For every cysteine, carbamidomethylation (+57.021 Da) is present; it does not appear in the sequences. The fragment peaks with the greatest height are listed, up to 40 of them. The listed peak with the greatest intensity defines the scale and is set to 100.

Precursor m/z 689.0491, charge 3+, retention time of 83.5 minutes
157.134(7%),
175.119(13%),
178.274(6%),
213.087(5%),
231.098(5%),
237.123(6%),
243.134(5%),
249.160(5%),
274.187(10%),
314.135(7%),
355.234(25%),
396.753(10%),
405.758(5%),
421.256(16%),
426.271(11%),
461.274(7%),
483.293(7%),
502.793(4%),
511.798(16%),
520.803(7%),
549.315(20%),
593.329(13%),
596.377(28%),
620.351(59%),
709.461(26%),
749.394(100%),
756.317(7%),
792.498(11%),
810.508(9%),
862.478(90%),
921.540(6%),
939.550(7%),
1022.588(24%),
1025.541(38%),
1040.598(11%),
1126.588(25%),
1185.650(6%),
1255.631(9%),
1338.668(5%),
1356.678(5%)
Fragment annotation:
175.119 → y1 +R
274.187 → y2 +V
421.256 → y3 +F
549.315 → y4 +Q
620.351 → y5 +A
749.394 → y6 +E
862.478 → y7 +L
1025.541 → y8 +Y
1126.588 → y9 +T
1255.631 → y10 +E
1356.678 → y11 +T
355.234 → b3 +[Acetyl]-ALK
426.271 → b4 +A
483.293 → b5 +G
596.377 → b6 +L
709.461 → b7 +L
810.508 → b8 +T
405.758 → b8^2
939.550 → b9 +E
1040.598 → b10 +T
520.803 → b10^2
1338.668 → y11-H2O
792.498 → b8-H2O
396.753 → b8-H2O^2
921.540 → b9-H2O
461.274 → b9-H2O^2
1022.588 → b10-H2O
511.798 → b10-H2O^2
1185.650 → b11-H2O
593.329 → b11-H2O^2
213.087 → int TE-H2O
231.098 → int TE
243.134 → int LE
Sequence: [Acetyl]-ALKAGLLTETYLEAQFVR
Match confidence: moderate, 70%
Other possibilities: ALK[Acetyl]AGLLTETYLEAQFVR (very weak, 10%); other (very weak, 20%)
These differ only in where the modification sits.
Neutral mass: 2064.125 Da

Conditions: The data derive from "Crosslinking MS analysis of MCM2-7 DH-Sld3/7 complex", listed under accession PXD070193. This one is from Saccharomyces cerevisiae. The sample: run type: fraction series; material: purified MCM2-7 double hexamer-Sld3/Sld7 protein complex; treatment: BS3 crosslinking; dose: 5 mM BS3; extract: tryptic peptides, size exclusion enriched crosslinked peptides; fraction: SEC fraction 8. Protease used: trypsin. Instrument = Orbitrap Fusion Lumos.